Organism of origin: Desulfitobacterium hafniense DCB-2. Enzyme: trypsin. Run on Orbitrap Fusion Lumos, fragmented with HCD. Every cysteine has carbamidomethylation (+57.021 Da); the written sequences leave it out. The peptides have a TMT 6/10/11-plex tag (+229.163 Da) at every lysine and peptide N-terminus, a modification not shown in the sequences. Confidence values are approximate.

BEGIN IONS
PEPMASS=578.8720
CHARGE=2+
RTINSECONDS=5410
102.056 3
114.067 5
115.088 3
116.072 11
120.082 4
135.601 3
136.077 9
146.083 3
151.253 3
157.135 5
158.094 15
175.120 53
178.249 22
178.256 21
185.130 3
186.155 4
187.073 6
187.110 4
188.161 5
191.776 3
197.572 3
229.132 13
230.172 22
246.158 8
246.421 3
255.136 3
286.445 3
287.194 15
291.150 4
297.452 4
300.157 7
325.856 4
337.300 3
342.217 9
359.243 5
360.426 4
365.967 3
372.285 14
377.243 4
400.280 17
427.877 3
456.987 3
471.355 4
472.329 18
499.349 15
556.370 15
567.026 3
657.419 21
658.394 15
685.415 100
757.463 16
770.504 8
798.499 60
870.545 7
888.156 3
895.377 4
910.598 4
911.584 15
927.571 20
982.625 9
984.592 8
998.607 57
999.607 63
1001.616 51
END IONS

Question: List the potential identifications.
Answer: GLVGQ(+0.98)IIAR
Reliability: 0.99
Competing matches: -

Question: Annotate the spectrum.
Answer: 157.14 (internal-IA-CO) | 158.09 (y1-NH3) | 175.12 (y1) | 185.13 (internal-IA) | 187.07 (internal-GQ(+0.98)) | 229.13 (y2-NH3) | 230.17 (tag ion) | 246.16 (y2) | 287.19 (b1) | 300.16 (internal-GQ(+0.98)I) | 342.22 (y3-NH3) | 359.24 (y3) | 372.29 (a2) | 400.28 (b2) | 471.36 (a3) | 472.33 (y4) | 499.35 (b3) | 556.37 (b4) | 657.42 (a5) | 658.39 (y6) | 685.42 (b5) | 757.46 (y7) | 770.50 (a6) | 798.50 (b6) | 870.55 (y8) | 911.58 (b7) | 982.63 (b8)